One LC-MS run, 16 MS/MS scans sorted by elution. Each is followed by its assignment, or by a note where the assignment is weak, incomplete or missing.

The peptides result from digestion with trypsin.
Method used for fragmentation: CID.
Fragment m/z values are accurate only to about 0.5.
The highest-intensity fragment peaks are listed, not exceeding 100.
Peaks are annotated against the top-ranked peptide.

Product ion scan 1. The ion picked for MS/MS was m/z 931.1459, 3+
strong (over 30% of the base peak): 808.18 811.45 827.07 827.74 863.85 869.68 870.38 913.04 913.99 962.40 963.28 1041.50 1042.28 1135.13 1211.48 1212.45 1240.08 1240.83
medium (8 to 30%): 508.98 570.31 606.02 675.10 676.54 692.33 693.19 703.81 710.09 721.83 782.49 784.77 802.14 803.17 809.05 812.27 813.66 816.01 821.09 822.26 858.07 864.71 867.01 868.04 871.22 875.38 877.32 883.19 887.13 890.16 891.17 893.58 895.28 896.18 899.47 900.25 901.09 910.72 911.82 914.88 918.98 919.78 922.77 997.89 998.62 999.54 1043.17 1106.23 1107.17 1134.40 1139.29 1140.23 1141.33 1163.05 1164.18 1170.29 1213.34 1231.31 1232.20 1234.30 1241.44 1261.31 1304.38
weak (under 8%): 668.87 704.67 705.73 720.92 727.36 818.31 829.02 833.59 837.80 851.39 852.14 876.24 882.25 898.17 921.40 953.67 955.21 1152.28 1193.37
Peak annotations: 675.10 [y6]; 900.25 [y8]; 1139.29 [y11]; 727.36 [y15++]; 811.45 [y17++]; 918.98 [y19++]; 962.40 [y20++]; 997.89 [y21++]; 1041.50 [y22++]; 1134.40 [y24++]; 1163.05 [y25++]; 1211.48 [y26++]; 808.18 [y26+++]; 1240.08 [y27++]; 869.68 [y28+++]; 710.09 [b8]; 868.04 [b10]; 955.21 [b11]; 1170.29 [b13]; 910.72 [b21++]; 882.25 [y8-H2O]; 1193.37 [y12-NH3]; 1152.28 [b13-H2O]; 827.07 [b19++ or y27+++]; 875.38 [y18++ or b20++]; 901.09 [y8 isotope]
Top hit: LAQGPGGESASSQPATAAAPAAPKPTQTTK (0.99)
Calculated monoisotopic mass: 2790.4148 Da

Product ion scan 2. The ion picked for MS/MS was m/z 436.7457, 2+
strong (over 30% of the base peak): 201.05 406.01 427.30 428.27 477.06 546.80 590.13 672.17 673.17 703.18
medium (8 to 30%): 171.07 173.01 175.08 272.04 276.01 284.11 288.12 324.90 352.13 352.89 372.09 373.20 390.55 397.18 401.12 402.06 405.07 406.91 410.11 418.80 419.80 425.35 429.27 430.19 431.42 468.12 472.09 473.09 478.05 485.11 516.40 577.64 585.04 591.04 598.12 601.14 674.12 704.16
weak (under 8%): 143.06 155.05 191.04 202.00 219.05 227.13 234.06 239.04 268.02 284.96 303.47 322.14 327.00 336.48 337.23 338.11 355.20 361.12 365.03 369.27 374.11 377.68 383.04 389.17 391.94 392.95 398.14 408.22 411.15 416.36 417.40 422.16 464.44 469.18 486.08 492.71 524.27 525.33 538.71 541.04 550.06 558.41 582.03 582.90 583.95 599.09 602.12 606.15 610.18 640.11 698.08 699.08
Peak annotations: 175.08 [y1]; 288.12 [y2]; 601.14 [y5]; 672.17 [y6]; 201.05 [b2]; 272.04 [b3]; 585.04 [b6]; 173.01 [a2]; 401.12 [y3 or b4]; 472.09 [b5 or y4]; 427.30 [p-H2O++]; 602.12 [y5 isotope]; 673.17 [y6 isotope]
Top hit: AEAEALLR (0.95)
Calculated monoisotopic mass: 871.4763 Da

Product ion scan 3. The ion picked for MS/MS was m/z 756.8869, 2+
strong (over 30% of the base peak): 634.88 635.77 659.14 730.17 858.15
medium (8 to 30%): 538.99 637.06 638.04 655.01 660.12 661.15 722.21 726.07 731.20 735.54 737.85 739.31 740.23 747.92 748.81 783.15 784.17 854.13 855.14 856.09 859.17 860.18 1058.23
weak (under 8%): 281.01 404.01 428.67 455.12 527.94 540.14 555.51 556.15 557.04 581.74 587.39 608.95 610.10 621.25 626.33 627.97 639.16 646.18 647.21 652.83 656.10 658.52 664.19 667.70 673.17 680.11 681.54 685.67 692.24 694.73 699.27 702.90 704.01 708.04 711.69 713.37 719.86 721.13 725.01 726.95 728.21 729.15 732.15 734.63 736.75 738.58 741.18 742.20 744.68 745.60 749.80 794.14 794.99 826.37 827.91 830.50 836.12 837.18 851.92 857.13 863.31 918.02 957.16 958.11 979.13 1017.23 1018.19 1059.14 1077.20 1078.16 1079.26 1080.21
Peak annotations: 404.01 [y3]; 659.14 [y6]; 730.17 [y7]; 858.15 [y8]; 1058.23 [y10]; 634.88 [y12++]; 655.01 [b6]; 783.15 [b7]; 854.13 [b8]; 538.99 [b5-NH3]; 637.06 [b6-H2O]; 836.12 [b8-H2O]; 837.18 [b8-NH3]; 747.92 [p-H2O++]; 540.14 [b5-NH3 isotope]; 638.04 [b6-H2O isotope]; 656.10 [b6 isotope]; 660.12 [y6 isotope]; 731.20 [y7 isotope]; 784.17 [b7 isotope]; 1059.14 [y10 isotope]
Top hit: DEPLTVQAPGTQTR (0.99)
Calculated monoisotopic mass: 1511.7580 Da

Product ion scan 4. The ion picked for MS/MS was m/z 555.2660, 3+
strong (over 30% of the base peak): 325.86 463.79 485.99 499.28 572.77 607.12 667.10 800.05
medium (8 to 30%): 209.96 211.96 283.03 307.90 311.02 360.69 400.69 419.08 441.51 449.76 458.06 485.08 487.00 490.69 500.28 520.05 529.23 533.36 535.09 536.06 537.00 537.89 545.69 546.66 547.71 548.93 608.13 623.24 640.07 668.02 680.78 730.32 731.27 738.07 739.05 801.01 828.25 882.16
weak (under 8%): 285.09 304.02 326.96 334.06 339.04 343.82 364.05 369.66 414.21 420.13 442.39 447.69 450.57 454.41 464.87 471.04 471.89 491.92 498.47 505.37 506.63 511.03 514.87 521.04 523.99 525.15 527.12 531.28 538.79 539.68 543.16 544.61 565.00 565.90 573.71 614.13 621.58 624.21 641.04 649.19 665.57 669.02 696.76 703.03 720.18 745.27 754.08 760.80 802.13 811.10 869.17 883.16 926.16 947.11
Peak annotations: 304.02 [y2]; 209.96 [y3++]; 520.05 [y4]; 667.10 [y5]; 738.07 [y6]; 447.69 [y8++]; 529.23 [y9++]; 463.79 [b10++]; 499.28 [b11++]; 572.77 [b12++]; 623.24 [b13++]; 680.78 [b14++]; 745.27 [b15++]; 720.18 [y6-H2O]; 419.08 [y3 or y7++]; 607.12 [b7 or y11++]; 521.04 [y4 isotope]; 668.02 [y5 isotope]; 739.05 [y6 isotope]
Top hit: GAHQGGVYGVAFTDER (0.99)
Calculated monoisotopic mass: 1662.7750 Da

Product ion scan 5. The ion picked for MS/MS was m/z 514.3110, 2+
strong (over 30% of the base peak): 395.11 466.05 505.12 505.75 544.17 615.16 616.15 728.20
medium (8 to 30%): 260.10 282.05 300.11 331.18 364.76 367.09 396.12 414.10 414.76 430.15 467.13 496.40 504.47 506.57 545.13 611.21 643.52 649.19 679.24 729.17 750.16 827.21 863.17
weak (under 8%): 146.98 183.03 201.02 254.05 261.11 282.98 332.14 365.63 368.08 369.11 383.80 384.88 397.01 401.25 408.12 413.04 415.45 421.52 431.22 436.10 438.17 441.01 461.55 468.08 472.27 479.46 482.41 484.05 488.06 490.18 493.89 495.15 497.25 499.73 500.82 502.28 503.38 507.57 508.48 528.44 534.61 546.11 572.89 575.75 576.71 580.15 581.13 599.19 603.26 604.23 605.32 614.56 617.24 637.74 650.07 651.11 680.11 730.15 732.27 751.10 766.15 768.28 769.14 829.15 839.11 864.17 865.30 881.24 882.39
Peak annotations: 146.98 [y1]; 260.10 [y2]; 331.18 [y3]; 430.15 [y4]; 544.17 [y5]; 615.16 [y6]; 728.20 [y7]; 364.76 [y7++]; 827.21 [y8]; 414.10 [y8++]; 201.02 [b2]; 300.11 [b3]; 484.05 [b5]; 768.28 [b8]; 183.03 [b2-H2O]; 282.05 [b3-H2O]; 395.11 [b4-H2O]; 466.05 [b5-H2O]; 580.15 [b6-H2O]; 679.24 [b7-H2O]; 750.16 [b8-H2O]; 505.12 [p-H2O++]; 396.12 [b4-H2O isotope]; 431.22 [y4 isotope]; 467.13 [b5-H2O isotope]; 545.13 [y5 isotope]; 616.15 [y6 isotope]; 729.17 [y7 isotope]; 751.10 [b8-H2O isotope]; 769.14 [b8 isotope]
Top hit: EAVLANVALK (0.99)
Calculated monoisotopic mass: 1026.6073 Da

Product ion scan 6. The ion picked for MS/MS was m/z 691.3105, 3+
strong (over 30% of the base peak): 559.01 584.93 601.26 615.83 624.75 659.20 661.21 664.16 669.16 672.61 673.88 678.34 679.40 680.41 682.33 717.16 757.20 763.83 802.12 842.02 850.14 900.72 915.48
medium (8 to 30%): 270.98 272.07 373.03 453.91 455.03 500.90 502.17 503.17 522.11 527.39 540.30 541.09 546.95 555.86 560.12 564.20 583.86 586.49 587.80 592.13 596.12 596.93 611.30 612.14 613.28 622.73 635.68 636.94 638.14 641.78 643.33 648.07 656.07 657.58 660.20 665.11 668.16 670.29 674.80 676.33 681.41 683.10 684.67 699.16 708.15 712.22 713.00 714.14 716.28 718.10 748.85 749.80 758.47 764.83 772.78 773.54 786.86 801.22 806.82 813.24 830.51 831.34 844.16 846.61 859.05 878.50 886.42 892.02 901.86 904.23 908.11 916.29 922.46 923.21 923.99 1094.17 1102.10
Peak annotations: 272.07 [y2]; 373.03 [y3]; 502.17 [y4]; 559.01 [y5]; 717.16 [y7]; 648.07 [y11++]; 678.34 [b13++]; 757.20 [b15++]; 850.14 [b17++]; 900.72 [b18++]; 560.12 [y5 isotope]; 718.10 [y7 isotope]
Top hit: SHPGGPSASEFDWGTGETPR (0.99)
Calculated monoisotopic mass: 2070.9031 Da

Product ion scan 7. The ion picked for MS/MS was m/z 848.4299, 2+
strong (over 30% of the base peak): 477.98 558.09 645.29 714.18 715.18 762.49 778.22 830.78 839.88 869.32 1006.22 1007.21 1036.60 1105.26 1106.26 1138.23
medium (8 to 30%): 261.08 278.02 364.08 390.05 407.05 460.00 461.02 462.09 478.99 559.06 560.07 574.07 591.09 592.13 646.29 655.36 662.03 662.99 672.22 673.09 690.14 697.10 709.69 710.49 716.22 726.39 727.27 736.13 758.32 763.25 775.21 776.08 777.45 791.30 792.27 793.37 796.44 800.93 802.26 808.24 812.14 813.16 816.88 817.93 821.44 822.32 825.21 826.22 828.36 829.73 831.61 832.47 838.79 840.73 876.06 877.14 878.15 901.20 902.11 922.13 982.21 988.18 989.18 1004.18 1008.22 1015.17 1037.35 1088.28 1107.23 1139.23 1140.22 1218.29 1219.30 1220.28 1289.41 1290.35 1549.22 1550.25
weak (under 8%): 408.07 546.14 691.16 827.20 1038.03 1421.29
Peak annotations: 558.09 [y4]; 714.18 [y5]; 1006.22 [y7]; 1105.26 [y8]; 1289.41 [y10]; 645.29 [y10++]; 709.69 [y11++]; 791.30 [y12++]; 278.02 [b2]; 407.05 [b3]; 477.98 [b4]; 591.09 [b5]; 690.14 [b6]; 982.21 [b8]; 1138.23 [b9]; 1421.29 [b11]; 390.05 [b3-NH3]; 460.00 [b4-H2O]; 574.07 [b5-NH3]; 672.22 [b6-H2O]; 673.09 [b6-NH3]; 461.02 [y3 or b4-NH3]; 825.21 [y6-H2O or a7]; 1218.29 [y9 or b10-NH3]; 408.07 [b3 isotope]; 478.99 [b4 isotope]; 691.16 [b6 isotope]; 1007.21 [y7 isotope]; 1106.26 [y8 isotope]; 1139.23 [b9 isotope]
Top hit: NYEAIVYERPWQK (0.99)
Calculated monoisotopic mass: 1694.8417 Da

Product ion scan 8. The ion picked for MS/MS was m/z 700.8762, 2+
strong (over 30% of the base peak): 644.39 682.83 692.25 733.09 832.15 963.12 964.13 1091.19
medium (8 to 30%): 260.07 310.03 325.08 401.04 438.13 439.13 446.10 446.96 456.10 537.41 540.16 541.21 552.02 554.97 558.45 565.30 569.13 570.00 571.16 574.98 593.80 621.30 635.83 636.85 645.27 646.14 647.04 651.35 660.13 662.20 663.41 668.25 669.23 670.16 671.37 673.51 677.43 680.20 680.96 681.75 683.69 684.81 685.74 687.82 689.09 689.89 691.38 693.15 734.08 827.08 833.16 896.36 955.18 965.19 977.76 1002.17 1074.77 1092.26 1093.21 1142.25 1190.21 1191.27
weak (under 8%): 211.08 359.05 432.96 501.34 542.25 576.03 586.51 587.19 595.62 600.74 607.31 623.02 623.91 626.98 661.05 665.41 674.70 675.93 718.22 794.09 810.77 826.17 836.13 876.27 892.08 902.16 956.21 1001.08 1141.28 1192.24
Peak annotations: 260.07 [y2]; 446.10 [y4]; 574.98 [y5]; 733.09 [y7]; 832.15 [y8]; 963.12 [y9]; 1091.19 [y10]; 1190.21 [y11]; 595.62 [y11++]; 644.39 [y12++]; 211.08 [b2]; 310.03 [b3]; 438.13 [b4]; 569.13 [b5]; 668.25 [b6]; 826.17 [b8]; 955.18 [b9]; 1141.28 [b11]; 552.02 [b5-NH3]; 669.23 [b6 isotope]; 734.08 [y7 isotope]; 833.16 [y8 isotope]; 956.21 [b9 isotope]; 1092.26 [y10 isotope]
Top hit: LPVQMVSAEGELK (0.99)
Calculated monoisotopic mass: 1399.7381 Da

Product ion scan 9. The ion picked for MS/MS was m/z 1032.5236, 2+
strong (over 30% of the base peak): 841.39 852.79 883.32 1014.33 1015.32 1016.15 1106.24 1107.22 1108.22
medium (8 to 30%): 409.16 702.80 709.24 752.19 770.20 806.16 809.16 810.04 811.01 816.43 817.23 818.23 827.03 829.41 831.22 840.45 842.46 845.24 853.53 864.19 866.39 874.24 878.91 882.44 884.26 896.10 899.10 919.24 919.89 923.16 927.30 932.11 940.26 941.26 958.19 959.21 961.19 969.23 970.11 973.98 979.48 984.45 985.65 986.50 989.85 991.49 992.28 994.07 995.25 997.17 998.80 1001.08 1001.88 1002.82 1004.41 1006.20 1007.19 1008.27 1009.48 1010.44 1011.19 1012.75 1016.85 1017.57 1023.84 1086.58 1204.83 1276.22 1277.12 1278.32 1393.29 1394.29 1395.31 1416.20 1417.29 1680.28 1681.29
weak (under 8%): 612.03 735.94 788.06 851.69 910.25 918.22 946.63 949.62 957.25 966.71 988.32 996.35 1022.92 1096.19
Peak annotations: 409.16 [y3]; 752.19 [y6]; 809.16 [y7]; 896.10 [y8]; 1106.24 [y10]; 946.63 [y18++]; 788.06 [b8]; 845.24 [b9]; 958.19 [b10]; 770.20 [b8-H2O]; 827.03 [b9-H2O]; 940.26 [b10-H2O]; 810.04 [y7 isotope]; 959.21 [b10 isotope]; 1107.22 [y10 isotope]
Top hit: TAEQASSLGIPLSGLDDHPR (0.99)
Calculated monoisotopic mass: 2063.0283 Da

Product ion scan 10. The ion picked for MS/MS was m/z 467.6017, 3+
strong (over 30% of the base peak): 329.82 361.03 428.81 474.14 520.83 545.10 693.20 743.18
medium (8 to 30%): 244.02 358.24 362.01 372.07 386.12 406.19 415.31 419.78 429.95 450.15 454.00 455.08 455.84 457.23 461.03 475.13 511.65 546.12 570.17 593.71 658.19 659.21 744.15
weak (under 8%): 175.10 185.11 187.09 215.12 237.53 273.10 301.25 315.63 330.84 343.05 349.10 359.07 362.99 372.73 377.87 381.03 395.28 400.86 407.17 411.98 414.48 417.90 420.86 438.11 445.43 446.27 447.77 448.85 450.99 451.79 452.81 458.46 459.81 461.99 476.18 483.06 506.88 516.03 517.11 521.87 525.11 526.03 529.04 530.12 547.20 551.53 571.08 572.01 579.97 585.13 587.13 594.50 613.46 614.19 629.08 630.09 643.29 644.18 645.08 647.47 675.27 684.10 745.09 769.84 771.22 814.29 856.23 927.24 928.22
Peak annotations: 361.03 [y2]; 474.14 [y3]; 545.10 [y4]; 658.19 [y5]; 329.82 [y5++]; 814.29 [y7]; 593.71 [y10++]; 587.13 [b5]; 644.18 [b6]; 743.18 [b7]; 372.07 [b7++]; 856.23 [b8]; 428.81 [b8++]; 927.24 [b9]; 520.83 [b10++]; 570.17 [b5-NH3]; 419.78 [b8-H2O++]; 455.08 [b9-H2O++]; 511.65 [b10-H2O++]; 362.01 [y2 isotope]; 475.13 [y3 isotope]; 546.12 [y4 isotope]; 659.21 [y5 isotope]; 744.15 [b7 isotope]; 928.22 [b9 isotope]
Top hit: TIKDEGVIALWR (0.50); alternatively TIKDEGVLALWR (0.50)

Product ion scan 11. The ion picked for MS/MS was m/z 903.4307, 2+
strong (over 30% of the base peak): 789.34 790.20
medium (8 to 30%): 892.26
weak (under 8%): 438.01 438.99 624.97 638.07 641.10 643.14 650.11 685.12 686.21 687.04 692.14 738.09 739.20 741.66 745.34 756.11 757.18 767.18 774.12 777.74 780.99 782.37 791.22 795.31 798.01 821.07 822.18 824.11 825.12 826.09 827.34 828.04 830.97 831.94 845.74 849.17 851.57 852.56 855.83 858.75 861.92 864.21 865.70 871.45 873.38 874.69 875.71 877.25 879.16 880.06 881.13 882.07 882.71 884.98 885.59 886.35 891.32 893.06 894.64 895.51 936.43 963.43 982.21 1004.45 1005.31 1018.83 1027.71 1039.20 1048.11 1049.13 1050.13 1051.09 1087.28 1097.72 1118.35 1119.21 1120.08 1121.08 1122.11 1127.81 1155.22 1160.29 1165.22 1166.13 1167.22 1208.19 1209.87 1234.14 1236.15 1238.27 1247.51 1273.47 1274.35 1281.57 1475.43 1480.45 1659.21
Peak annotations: 789.34 [y14++]
Top hit: DLPPFAC(+57.02)SQC(+57.02)LDAAIK (0.85)
Calculated monoisotopic mass: 1804.8488 Da

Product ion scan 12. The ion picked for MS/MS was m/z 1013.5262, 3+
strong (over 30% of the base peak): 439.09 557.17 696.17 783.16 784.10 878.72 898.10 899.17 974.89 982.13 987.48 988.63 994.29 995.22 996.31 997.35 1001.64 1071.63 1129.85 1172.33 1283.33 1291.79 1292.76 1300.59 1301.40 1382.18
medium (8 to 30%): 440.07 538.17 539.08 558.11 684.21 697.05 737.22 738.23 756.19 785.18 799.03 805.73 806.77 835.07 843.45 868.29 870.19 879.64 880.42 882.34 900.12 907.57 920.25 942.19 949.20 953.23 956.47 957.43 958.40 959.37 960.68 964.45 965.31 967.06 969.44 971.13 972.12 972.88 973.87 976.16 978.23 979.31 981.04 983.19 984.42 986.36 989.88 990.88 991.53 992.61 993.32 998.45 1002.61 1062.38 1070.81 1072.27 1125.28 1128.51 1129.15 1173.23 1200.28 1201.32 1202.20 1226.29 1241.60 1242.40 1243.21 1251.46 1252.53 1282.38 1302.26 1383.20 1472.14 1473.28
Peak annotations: 439.09 [y3]; 538.17 [y4]; 696.17 [y6]; 783.16 [y7]; 1282.38 [y12]; 756.19 [y15++]; 1241.60 [y25++]; 557.17 [b5]; 843.45 [b17++]; 878.72 [b18++]; 907.57 [b19++]; 1128.51 [b23++]; 1172.33 [b24++]; 1251.46 [b26++]; 1300.59 [b27++]; 1382.18 [b28++]; 993.32 [y9-H2O]; 440.07 [y3 isotope]; 558.11 [b5 isotope]; 697.05 [y6 isotope]; 784.10 [y7 isotope]
Top hit: KTVDIPPSALAFDATTGAGTIIDSGTVYTR (0.99)
Calculated monoisotopic mass: 3037.5608 Da

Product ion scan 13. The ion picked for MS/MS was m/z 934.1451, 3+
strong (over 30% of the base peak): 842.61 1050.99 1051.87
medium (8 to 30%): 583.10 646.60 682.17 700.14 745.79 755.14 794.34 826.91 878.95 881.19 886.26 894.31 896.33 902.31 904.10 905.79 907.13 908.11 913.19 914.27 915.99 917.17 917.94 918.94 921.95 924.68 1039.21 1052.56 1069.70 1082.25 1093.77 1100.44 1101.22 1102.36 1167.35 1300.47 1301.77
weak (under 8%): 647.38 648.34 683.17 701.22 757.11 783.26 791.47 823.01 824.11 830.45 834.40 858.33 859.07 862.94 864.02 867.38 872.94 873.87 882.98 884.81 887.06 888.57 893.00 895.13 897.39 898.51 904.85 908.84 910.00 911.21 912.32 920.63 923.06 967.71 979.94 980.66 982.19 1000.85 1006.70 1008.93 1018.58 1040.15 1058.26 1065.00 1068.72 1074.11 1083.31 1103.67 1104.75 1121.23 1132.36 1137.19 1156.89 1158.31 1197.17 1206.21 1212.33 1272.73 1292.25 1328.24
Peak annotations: 896.33 [y14++]; 1100.44 [y18++]; 842.61 [y21-H2O+++]; 1050.99 [y17++ or b19++]
Top hit: TVGDDIVPLVM(+15.99)PFIEENITKPDWR (0.90)
Calculated monoisotopic mass: 2799.4153 Da

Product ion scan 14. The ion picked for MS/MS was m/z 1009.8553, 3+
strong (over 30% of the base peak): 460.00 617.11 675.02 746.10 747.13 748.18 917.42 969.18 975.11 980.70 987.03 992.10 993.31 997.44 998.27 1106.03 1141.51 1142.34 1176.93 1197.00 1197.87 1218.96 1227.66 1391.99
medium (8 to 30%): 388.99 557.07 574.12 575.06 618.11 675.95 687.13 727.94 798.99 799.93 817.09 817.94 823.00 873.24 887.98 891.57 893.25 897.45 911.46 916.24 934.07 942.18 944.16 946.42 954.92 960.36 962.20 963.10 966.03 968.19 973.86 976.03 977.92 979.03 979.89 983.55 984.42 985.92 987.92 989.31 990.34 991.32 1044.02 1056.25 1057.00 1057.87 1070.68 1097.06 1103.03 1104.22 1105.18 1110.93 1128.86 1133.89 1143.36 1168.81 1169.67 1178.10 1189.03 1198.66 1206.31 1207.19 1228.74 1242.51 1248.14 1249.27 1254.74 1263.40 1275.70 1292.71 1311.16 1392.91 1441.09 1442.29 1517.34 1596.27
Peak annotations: 460.00 [y4]; 574.12 [y5]; 675.02 [y6]; 746.10 [y7]; 817.09 [y8]; 916.24 [y9]; 893.25 [y18++]; 1070.68 [y22++]; 1206.31 [y25++]; 1263.40 [y26++]; 388.99 [b3]; 617.11 [b5]; 1242.51 [b12]; 992.10 [b20++]; 1056.25 [b21++]; 1106.03 [b22++]; 1141.51 [b23++]; 1176.93 [b24++]; 1227.66 [b25++]; 557.07 [y5-NH3]; 1097.06 [b22-H2O++]; 1441.09 [b29++ or y29++]; 675.95 [y6 isotope]; 747.13 [y7 isotope]; 817.94 [y8 isotope]
Top hit: FLQLDPSSPGSLGIAISEAVEVAATNPDTK (0.90)
Calculated monoisotopic mass: 3026.5448 Da

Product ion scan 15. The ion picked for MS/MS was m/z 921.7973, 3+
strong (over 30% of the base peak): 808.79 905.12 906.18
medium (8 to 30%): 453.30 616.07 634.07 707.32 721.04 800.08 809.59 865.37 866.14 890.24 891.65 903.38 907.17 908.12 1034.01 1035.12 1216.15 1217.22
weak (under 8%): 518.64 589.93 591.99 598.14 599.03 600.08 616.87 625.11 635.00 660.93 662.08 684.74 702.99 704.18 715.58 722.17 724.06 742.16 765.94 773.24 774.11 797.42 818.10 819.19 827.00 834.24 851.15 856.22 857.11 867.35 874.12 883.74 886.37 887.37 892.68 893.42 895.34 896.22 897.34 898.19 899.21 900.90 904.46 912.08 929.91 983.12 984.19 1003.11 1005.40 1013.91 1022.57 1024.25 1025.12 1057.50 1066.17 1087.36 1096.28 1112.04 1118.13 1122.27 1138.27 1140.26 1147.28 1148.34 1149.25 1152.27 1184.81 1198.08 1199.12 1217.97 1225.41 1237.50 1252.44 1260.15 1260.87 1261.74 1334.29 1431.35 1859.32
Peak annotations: 589.93 [y5]; 660.93 [y6]; 905.12 [y8]; 453.30 [y8++]; 1034.01 [y9]; 1147.28 [y10]; 774.11 [y14++]; 634.07 [b6]; 721.04 [b7]; 818.10 [b8]; 808.79 [b15++]; 865.37 [b16++]; 616.07 [b6-H2O]; 707.32 [b13-NH3++ or b13-H2O++]; 800.08 [b8-H2O or b15-H2O++]; 1216.15 [b22-H2O++ or b11]; 722.17 [b7 isotope]; 906.18 [y8 isotope]; 1035.12 [y9 isotope]
Top hit: NFGTTISPWIVTLDALEPFAC(+57.02)DAPK (0.99)
Calculated monoisotopic mass: 2762.3626 Da

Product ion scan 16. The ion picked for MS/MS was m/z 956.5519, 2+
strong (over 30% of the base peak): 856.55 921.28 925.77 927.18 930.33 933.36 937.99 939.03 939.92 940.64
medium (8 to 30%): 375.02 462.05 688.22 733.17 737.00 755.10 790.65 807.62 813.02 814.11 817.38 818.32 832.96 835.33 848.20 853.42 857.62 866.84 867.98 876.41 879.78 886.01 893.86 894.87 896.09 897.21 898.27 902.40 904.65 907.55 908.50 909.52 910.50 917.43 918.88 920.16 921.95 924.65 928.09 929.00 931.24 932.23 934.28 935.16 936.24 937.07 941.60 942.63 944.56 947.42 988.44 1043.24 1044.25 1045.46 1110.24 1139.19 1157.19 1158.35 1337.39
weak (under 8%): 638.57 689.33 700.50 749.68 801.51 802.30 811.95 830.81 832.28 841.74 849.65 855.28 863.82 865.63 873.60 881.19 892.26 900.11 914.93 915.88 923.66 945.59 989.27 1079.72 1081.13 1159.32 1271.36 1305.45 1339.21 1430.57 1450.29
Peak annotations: 375.02 [y3]; 462.05 [y4]; 688.22 [y6]; 801.51 [y7]; 1044.25 [y9]; 856.55 [y16++]; 755.10 [b8]; 1337.39 [b13]; 737.00 [b8-H2O]; 947.42 [p-H2O++]
Top hit: ISPADGTLIGWILLSSLR (0.90)
Calculated monoisotopic mass: 1911.0829 Da